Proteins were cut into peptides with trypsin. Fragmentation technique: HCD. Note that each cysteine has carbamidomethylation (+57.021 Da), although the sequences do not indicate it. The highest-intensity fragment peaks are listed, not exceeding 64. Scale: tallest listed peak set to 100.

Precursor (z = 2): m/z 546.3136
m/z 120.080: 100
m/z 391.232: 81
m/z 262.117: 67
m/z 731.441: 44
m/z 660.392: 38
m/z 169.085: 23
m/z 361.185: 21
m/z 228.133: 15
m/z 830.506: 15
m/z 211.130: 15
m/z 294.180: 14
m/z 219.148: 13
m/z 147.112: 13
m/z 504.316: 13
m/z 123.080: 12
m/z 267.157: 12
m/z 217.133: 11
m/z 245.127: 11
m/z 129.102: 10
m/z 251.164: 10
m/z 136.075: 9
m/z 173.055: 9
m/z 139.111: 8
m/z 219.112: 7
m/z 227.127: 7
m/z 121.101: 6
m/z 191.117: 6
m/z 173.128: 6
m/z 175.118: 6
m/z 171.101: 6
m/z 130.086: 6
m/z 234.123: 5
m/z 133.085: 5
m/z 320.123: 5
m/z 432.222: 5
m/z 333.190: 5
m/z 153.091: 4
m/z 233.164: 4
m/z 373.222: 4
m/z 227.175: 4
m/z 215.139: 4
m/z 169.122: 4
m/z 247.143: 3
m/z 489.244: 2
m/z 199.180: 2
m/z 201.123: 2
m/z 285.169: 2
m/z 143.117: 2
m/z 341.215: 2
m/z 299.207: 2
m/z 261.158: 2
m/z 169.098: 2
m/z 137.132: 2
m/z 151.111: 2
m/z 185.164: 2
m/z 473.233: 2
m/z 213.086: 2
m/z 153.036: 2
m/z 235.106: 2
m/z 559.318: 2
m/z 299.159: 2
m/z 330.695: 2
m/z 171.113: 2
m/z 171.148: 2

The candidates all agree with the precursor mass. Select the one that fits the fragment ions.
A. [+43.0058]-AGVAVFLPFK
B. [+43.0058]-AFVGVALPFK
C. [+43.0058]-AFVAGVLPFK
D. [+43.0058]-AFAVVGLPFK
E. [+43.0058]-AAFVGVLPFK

[+43.0058]-AFVAGVLPFK, listed as C. Looking at matched b and y ions, we get 4 for A, 8 for B, 10 for C, 7 for D and 6 for E.

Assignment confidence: secure, 99%
Marked peaks: 147.112 (y1+); 294.180 (y2+); 391.232 (y3+); 504.316 (y4+); 731.441 (y7+); 830.506 (y8+); 262.117 (b2+); 361.185 (b3+); 432.222 (b4+); 489.244 (b5+); 129.102 (y1-H2O+); 130.086 (y1-NH3+); 373.222 (y3-H2O+); 234.123 (a2+); 333.190 (a3+); 143.117 (int VA-CO); 171.113 (int VA); 217.133 (int PF-CO); 219.148 (int FV-CO); 228.133 (int VAG); 245.127 (int PF); 247.143 (int FV); 341.215 (int AGVL); 120.080 (immonium F)